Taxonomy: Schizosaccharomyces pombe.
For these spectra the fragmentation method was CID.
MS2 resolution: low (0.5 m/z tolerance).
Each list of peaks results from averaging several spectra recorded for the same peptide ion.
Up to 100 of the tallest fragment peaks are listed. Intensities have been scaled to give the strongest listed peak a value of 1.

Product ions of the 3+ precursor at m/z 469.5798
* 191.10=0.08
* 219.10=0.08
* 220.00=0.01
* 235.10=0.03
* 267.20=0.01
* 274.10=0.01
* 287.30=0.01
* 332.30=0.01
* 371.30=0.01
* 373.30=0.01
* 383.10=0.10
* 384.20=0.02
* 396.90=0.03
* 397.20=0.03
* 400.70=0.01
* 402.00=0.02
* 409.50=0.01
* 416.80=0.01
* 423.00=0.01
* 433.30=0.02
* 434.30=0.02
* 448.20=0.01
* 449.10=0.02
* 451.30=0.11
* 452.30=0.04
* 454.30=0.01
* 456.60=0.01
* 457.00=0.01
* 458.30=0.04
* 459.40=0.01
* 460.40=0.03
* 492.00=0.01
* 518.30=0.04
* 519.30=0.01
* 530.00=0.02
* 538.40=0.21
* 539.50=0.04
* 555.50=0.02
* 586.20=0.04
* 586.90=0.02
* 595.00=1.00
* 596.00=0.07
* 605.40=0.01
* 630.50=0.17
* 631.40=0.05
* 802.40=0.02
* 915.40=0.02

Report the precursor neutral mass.
That works out to 1405.718 Da: (m/z − 1.00728) × 3.

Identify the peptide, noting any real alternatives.
FAIC(cam)LGNLFSHK (confidence 0.99)

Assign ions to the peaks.
| m/z | ion |
|---|---|
| 518.30 | y4 |
| 802.40 | y7 |
| 915.40 | y8 |
| 458.30 | y8^2 |
| 538.40 | y9^2 |
| 595.00 | y10^2 |
| 397.20 | y10^3 |
| 630.50 | y11^2 |
| 219.10 | b2 |
| 191.10 | a2 |
| 519.30 | y4 13C |

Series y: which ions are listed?
y4, y7, y8, y9, y10 and y11.

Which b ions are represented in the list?
b2.

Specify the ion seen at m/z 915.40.
Peak m/z 915.40 -> y8: the last 8 residues (LGNLFSHK), charge 1+.